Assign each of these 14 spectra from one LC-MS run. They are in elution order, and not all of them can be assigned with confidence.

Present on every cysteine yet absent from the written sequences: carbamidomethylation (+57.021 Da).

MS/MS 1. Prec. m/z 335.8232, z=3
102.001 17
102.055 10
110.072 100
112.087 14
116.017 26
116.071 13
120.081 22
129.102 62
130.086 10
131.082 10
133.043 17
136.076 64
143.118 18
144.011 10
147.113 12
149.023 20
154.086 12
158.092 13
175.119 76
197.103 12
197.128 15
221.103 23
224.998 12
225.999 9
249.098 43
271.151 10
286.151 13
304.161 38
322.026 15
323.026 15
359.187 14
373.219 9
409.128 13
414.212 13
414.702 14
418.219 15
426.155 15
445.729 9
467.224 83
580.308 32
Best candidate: CQHIYER
Match confidence: 95%
Molecular formula: C42H64N14O13S
Peak annotations:
imm E: 102.055
imm H: 110.072
imm R-NH3: 112.087
a1: 133.043
imm Y: 136.076
y1-NH3: 158.092
y1: 175.119
y2-H2O: 286.151
y2: 304.161
y5^2: 359.187
b3-NH3: 409.128
y6-H2O^2: 414.212
y6-NH3^2: 414.702
b3: 426.155
y3: 467.224
y4: 580.308

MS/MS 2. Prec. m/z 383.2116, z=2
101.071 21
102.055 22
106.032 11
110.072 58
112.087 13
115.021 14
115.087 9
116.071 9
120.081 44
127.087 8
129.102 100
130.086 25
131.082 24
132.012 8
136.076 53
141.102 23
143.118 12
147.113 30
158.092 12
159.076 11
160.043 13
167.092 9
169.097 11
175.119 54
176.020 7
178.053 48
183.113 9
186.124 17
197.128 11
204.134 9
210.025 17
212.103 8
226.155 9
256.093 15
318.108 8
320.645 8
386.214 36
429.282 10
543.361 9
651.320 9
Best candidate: no reliable match

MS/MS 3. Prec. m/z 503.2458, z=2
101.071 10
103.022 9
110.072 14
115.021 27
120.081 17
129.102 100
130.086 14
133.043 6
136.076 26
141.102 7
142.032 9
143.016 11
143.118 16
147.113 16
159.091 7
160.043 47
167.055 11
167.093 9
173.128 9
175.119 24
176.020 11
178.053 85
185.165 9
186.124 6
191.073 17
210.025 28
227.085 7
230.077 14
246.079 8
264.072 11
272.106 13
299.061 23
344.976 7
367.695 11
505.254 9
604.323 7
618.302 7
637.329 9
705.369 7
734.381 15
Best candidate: DNATVLCGR
Match confidence: 80%
Peak annotations:
imm C(cam): 133.043
y1: 175.119
b2: 230.077
y4: 505.254
y5: 604.323
y6: 705.369

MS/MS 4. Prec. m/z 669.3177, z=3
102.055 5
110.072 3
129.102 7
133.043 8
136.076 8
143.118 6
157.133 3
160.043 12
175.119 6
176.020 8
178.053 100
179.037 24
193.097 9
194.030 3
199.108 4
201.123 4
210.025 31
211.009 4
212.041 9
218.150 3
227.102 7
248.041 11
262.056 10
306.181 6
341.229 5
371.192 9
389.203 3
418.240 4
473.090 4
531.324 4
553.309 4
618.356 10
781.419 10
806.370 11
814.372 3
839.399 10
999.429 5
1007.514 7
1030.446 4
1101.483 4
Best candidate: none found

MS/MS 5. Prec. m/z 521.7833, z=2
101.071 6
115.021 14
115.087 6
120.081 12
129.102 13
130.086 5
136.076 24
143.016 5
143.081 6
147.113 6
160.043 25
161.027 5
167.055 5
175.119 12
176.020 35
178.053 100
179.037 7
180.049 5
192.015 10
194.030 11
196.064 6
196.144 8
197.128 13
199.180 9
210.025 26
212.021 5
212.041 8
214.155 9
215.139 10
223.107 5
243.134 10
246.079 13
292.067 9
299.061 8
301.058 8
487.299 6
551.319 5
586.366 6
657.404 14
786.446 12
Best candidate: QISYYQLK
Match confidence: 50%
Peak annotations:
a1: 101.071
y1-H2O: 129.102
y1-NH3: 130.086
imm Y: 136.076
y1: 147.113
a2: 214.155
y4: 551.319

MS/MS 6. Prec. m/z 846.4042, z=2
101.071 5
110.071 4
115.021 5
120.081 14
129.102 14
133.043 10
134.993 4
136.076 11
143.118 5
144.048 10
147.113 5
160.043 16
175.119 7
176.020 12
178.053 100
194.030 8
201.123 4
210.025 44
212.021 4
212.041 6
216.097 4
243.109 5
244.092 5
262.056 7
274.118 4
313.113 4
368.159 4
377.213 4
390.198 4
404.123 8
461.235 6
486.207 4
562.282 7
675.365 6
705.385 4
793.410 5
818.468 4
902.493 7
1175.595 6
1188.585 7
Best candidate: NECIDNQINTITTR
Match confidence: 90%
Molecular formula: C67H114N22O27S
Peak annotations:
imm Q: 101.071
imm C(cam): 133.043
y1: 175.119
a2: 216.097
b2: 244.092
y3: 377.213
b3: 404.123
y6: 705.385
y7: 818.468
y10: 1175.595

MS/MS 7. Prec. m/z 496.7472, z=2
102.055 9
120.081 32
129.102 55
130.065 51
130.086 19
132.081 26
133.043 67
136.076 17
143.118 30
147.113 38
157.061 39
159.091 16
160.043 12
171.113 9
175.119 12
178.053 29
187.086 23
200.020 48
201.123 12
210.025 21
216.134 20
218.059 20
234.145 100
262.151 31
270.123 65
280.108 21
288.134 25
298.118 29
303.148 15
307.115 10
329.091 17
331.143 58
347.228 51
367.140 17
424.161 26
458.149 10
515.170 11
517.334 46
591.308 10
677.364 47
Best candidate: EWCGIISK
Match confidence: 95%
Molecular formula: C44H69N11O13S
Peak annotations:
a1: 102.055
y1-H2O: 129.102
y1-NH3: 130.086
imm C(cam): 133.043
y1: 147.113
imm W: 159.091
y2-H2O: 216.134
y2: 234.145
a2: 288.134
b2-H2O: 298.118
internal-CGI: 331.143
y3: 347.228
b3-H2O: 458.149
b4-H2O: 515.170
y5: 517.334
y6: 677.364

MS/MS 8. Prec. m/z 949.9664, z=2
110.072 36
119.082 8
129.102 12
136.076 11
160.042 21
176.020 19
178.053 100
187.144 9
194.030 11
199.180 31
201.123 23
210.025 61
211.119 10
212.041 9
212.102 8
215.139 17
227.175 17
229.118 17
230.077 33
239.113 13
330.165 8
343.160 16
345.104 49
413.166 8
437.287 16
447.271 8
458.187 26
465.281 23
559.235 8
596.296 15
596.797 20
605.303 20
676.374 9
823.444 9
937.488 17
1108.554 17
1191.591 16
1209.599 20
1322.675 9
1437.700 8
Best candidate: not identified

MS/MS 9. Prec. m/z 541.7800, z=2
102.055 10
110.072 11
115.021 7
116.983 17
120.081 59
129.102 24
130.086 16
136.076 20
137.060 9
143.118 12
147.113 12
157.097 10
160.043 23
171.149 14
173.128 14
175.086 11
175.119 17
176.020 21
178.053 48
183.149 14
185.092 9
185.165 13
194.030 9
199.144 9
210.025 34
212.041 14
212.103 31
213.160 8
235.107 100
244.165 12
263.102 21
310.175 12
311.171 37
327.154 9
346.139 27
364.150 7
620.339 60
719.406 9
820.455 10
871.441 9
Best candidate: DFTVPNVYK
Match confidence: 90%
Molecular formula: C51H75N11O15
Peak annotations:
imm F: 120.081
y1-H2O: 129.102
y1-NH3: 130.086
imm Y: 136.076
y1: 147.113
internal-PN: 212.103
a2: 235.107
b2: 263.102
y2: 310.175
internal-VPN: 311.171
b3-H2O: 346.139
b3: 364.150
y5: 620.339
y6: 719.406
y7: 820.455

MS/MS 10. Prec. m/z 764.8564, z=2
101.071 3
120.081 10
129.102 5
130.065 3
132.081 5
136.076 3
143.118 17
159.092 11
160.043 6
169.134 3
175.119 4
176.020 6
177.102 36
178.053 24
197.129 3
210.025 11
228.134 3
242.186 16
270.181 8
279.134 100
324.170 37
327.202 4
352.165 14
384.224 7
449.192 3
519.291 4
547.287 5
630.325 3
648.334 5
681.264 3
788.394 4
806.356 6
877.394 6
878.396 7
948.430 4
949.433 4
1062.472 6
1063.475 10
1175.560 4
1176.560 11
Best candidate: unassigned

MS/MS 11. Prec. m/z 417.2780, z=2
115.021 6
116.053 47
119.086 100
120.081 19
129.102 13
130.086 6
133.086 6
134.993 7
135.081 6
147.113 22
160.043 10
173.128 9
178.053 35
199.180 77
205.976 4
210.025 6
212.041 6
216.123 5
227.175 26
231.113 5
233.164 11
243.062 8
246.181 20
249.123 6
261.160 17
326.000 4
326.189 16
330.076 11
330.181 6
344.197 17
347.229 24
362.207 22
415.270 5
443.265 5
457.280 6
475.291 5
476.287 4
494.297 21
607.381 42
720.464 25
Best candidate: ILLFTVK
Match confidence: 98%
Molecular formula: C42H72N8O9
Peak annotations:
imm F: 120.081
y1-H2O: 129.102
y1-NH3: 130.086
y1: 147.113
a2: 199.180
b2: 227.175
internal-FT-H2O: 231.113
internal-LF-CO: 233.164
y2: 246.181
internal-FT: 249.123
internal-LF: 261.160
internal-LFT-H2O: 344.197
y3: 347.229
internal-LFT: 362.207
internal-LLFT: 475.291
y4-H2O: 476.287
y4: 494.297
y5: 607.381
y6: 720.464

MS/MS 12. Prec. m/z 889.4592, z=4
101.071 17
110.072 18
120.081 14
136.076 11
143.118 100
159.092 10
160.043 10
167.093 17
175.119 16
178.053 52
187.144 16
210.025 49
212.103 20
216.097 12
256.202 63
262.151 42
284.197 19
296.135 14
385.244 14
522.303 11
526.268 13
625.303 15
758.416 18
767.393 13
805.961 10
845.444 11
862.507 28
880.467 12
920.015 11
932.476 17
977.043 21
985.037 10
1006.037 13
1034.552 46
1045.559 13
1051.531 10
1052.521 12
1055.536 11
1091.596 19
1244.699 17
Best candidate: unidentified

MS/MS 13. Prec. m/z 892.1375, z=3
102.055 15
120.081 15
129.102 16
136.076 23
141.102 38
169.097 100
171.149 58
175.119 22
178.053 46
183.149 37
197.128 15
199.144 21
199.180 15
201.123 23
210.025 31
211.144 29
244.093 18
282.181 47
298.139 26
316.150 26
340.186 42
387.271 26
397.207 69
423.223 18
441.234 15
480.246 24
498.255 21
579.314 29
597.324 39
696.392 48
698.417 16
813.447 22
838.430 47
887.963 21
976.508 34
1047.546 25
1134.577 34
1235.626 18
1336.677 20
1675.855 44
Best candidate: no peptide assigned

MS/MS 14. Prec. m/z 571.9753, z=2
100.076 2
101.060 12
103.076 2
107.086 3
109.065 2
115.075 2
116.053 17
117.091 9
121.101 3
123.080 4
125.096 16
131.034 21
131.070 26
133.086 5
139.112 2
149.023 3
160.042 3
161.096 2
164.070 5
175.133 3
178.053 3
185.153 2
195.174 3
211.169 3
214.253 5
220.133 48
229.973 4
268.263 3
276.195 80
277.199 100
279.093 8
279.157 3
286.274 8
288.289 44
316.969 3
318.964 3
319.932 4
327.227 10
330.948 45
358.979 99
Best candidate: no peptide assigned

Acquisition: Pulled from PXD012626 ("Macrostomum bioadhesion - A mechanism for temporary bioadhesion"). The sample was obtained from Macrostomum lignano. Experimental condition: strain: DV1; material: adhesive footprints. Enzyme used for proteolysis: trypsin. Instrument: Q Exactive, HCD.